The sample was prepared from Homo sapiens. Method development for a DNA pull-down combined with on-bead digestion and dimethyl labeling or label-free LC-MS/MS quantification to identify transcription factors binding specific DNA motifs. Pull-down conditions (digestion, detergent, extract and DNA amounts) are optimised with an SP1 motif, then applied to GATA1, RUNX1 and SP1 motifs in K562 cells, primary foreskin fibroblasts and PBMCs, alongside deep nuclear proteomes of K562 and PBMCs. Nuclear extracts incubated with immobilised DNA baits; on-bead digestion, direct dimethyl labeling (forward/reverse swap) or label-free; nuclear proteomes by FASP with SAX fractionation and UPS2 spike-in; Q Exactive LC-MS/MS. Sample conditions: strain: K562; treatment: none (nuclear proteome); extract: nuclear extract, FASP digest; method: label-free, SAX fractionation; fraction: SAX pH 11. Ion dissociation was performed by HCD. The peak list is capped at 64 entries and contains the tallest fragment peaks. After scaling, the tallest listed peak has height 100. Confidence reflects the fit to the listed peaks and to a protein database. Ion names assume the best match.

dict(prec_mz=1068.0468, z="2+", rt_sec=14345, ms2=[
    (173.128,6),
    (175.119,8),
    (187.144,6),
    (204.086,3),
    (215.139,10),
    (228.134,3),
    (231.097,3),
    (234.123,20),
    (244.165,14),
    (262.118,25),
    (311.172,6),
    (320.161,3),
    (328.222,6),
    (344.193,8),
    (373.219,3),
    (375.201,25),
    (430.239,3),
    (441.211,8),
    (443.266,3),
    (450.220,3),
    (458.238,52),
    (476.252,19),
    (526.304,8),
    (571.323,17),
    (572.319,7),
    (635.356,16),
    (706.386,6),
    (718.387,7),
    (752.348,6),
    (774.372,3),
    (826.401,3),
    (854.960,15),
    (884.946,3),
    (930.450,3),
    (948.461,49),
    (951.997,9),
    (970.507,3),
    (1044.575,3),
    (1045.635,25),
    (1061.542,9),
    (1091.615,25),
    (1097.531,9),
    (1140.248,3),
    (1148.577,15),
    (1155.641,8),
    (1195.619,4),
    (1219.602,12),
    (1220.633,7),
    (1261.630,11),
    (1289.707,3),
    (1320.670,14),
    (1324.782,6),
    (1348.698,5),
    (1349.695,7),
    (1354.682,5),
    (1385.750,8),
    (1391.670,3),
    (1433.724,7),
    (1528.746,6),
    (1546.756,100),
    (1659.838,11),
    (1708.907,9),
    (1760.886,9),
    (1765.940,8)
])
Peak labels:
mz,ion
187.144,int LT-CO
215.139,int LT
231.097,int ET
234.123,a2
262.118,b2
328.222,int LTL
375.201,b3
450.220,y4
458.238,b4-H2O
476.252,b4
571.323,b5-H2O
930.450,y9-H2O
948.461,y9
1061.542,y10
1148.577,y11
1219.602,y12
1320.670,y13
1528.746,y15-H2O
1546.756,y15
1659.838,y16
1760.886,y17
What it could be: {"NFLTLPETASLPTTQASSEK": "99%"}
Modifications: none | Precursor error: -0.2 ppm | Source protein: G patch domain-containing protein 1 (GPATCH1, Q9BRR8) | Protein positions: 649-668 | Protein's organism: Homo sapiens